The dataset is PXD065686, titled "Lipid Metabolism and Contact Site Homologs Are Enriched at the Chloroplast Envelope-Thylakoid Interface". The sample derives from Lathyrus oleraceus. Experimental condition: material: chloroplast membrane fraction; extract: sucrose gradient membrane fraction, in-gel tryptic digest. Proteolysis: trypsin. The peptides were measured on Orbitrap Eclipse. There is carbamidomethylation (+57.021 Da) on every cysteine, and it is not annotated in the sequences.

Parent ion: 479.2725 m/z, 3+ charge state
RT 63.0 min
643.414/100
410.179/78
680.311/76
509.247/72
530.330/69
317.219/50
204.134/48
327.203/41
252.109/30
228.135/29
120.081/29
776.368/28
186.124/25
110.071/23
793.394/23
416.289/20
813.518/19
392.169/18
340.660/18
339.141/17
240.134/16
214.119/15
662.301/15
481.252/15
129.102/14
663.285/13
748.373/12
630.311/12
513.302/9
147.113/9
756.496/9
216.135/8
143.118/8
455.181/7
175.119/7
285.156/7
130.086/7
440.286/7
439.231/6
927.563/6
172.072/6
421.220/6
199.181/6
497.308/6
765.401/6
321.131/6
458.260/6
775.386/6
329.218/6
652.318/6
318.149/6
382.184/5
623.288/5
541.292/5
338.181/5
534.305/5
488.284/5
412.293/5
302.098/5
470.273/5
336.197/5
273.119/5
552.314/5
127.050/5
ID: HNSAVNGLINVIGK (almost certain)
Precursor mass error: +0.9 ppm | Explained intensity: 83% | Cleavages seen: 12 of 13 | Neutral mass: 1434.796 Da | Stretches of unproven order: H1-N2
Fragment annotation: {"imm H": 110.071, "y1-H2O": 129.102, "y1-NH3": 130.086, "y1": 147.113, "internal NG": 172.072, "y2-H2O": 186.124, "y2": 204.134, "internal VN": 214.119, "internal IN": 228.135, "b2": 252.109, "internal NSA": 273.119, "internal AVN": 285.156, "y3": 317.219, "b3-H2O": 321.131, "internal INV": 327.203, "b3": 339.141, "b7^2": 340.660, "a4": 382.184, "b4-H2O": 392.169, "b4": 410.179, "y4": 416.289, "internal LINV": 440.286, "a5": 481.252, "b5": 509.247, "y5-NH3": 513.302, "y5": 530.330, "b6": 623.288, "y6": 643.414, "a7": 652.318, "b7-H2O": 662.301, "b7-NH3": 663.285, "b7": 680.311, "y7": 756.496, "a8": 765.401, "b8-H2O": 775.386, "b8-NH3": 776.368, "b8": 793.394, "y8": 813.518, "y9": 927.563}